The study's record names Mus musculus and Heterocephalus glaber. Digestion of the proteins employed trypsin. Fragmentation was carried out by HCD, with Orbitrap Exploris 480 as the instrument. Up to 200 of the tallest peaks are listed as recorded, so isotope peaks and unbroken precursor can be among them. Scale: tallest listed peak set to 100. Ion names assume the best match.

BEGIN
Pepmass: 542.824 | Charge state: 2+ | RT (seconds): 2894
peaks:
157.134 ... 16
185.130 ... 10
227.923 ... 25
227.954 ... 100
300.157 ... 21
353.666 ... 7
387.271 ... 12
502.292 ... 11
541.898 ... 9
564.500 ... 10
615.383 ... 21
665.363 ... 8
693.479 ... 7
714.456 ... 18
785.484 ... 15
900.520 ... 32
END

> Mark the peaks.
387.27 → y3 +LVR
502.29 → y4 +D
615.38 → y5 +L
714.46 → y6 +V
785.48 → y7 +A
900.52 → y8 +D
185.13 → b2 +AL
300.16 → b3 +D
157.13 → a2

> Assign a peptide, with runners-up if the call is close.
ALDAVLDLVR, very strong

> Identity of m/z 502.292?
The signal at m/z 502.292 corresponds to y4, namely the last 4 residues (DLVR), charge 1+.